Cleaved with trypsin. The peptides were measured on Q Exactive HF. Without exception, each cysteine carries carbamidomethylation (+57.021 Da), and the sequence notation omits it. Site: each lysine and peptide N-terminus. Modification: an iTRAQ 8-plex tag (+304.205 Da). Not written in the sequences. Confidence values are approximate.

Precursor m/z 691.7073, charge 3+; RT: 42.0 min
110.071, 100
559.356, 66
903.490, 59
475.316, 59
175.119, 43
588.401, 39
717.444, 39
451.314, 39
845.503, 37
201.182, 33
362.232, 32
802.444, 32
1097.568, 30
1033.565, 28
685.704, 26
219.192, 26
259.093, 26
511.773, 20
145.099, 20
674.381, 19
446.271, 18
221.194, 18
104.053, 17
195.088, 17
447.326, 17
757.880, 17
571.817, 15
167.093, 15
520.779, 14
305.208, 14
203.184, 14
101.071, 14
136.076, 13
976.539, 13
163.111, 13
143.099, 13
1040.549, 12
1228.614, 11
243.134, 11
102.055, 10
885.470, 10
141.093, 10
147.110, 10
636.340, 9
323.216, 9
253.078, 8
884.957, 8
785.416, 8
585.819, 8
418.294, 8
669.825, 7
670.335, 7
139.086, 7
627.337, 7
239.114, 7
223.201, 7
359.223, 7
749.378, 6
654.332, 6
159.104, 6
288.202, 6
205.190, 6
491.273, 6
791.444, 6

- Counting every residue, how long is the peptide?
  16 residues.

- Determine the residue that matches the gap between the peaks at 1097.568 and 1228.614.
  The gap equals 131.046 and corresponds to methionine (M), which has a residue mass of 131.040.

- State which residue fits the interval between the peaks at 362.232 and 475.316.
  They sit 113.084 apart, and that matches leucine or isoleucine (L/I) (residue mass 113.084).

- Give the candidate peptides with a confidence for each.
  GILEQMGHTQDIGTIR
Confidence: 0.99
Other contenders: none close

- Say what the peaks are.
  101.07  imm(Q)
102.06  imm(E)
104.05  imm(M)
110.07  imm(H)
167.09  GH-CO internal
175.12  y1
195.09  GH internal
239.11  HT internal
243.13  LE internal
288.20  y2
362.23  b1
446.27  y4
447.33  a2
475.32  b2
511.77  y9-H2O(2+)
520.78  y9(2+)
559.36  y5
585.82  b8(2+)
588.40  b3
627.34  b9-H2O(2+)
636.34  b9(2+)
674.38  y6
685.70  precursor-H2O(3+)
717.44  b4
757.88  b11(2+)
785.42  y7-NH3
802.44  y7
845.50  b5
885.47  y8-H2O
903.49  y8
976.54  b6
1033.57  b7
1040.55  y9
1097.57  y10
1228.61  y11

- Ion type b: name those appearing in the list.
  b1, b2, b3, b4, b5, b6, b7, b8, b9 and b11.

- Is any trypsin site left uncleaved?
  None.

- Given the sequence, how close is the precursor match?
  +0.5 ppm, based on a calculated m/z of 691.7070.